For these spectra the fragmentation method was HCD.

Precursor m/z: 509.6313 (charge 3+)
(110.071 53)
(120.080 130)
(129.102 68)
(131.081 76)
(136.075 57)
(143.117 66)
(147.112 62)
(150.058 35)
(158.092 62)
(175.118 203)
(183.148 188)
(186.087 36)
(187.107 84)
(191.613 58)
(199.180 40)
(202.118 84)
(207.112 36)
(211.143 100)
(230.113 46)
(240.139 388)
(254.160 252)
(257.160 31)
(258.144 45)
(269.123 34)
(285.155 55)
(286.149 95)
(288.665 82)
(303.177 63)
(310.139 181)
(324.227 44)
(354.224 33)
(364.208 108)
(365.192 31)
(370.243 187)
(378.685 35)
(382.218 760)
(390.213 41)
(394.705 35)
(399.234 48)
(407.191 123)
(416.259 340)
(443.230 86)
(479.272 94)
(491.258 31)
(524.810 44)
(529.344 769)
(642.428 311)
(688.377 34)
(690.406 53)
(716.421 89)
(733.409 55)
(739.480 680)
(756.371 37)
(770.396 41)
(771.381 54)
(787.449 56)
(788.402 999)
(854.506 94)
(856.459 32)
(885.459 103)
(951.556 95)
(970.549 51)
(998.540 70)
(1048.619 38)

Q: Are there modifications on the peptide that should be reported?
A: No, none.

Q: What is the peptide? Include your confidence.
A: RPQPPPDPLLLQR [0.99]

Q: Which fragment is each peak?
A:
788.40	b7
529.34	y4
382.22	b3
739.48	y6
240.14	b4++
416.26	y3
642.43	y5
254.16	b2
175.12	y1
183.15	int PL-CO
370.24	y6++
310.14	int PPD
407.19	int PPPD
364.21	b3-H2O
885.46	b8
211.14	int PL
951.56	y8
286.15	y2-NH3
479.27	b4
854.51	y7
443.23	b8++
288.67	b5++
998.54	b9
303.18	y2
158.09	y1-NH3
191.61	b3++
771.38	b7-NH3
970.55	a9
399.23	y3-NH3
524.81	y9++
324.23	int PLL
770.40	b7-H2O
1048.62	y9
394.71	b7++
354.22	a3
365.19	b3-NH3
491.26	b9-NH3++

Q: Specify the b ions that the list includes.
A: b2, b3, b4, b5, b7, b8 and b9.

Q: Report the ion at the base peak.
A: Ion b7 is the peak at m/z 788.402: the first 7 residues (RPQPPPD), charge 1+.

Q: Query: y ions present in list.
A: y1, y2, y3, y4, y5, y6, y7, y8 and y9.